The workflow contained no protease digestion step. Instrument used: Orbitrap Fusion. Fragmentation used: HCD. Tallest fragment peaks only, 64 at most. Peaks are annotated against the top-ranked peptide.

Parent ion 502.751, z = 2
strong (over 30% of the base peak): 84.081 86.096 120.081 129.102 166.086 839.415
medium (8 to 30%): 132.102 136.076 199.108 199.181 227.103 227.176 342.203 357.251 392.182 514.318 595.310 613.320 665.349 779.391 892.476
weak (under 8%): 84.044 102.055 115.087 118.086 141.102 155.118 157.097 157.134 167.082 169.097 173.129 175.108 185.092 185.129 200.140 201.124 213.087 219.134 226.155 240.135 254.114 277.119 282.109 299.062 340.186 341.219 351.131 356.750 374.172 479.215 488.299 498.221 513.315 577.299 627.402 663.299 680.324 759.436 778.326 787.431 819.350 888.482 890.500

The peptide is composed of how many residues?
9 residues in total.

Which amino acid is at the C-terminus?
F (phenylalanine).

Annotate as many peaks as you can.
84.044 is imm(E-18), 86.096 is imm(L/I), 102.055 is imm(E), 120.081 is imm(F), 157.097 is internal PS-28, 166.086 is y1, 167.082 is internal PS-18, 185.092 is internal PS, 199.108 is internal PE-28, 199.181 is a2, 213.087 is internal DP, 227.103 is internal PE, 227.176 is b2, 277.119 is y2-18, 342.203 is b3, 374.172 is y3-18, 392.182 is y3, 479.215 is y4, 498.221 is internal PSSPE, 595.310 is b6-18, 613.320 is b6, 663.299 is y6, 778.326 is y7, 839.415 is b8

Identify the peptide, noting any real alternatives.
LLDPSSPEF
Assignment confidence: almost certain, 99%
Competing matches: none in contention

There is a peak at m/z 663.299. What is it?
The peak at m/z 663.299 is the ion y6, which here means the last 6 residues (PSSPEF), charge 1+.

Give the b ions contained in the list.
b2, b3, b6 and b8.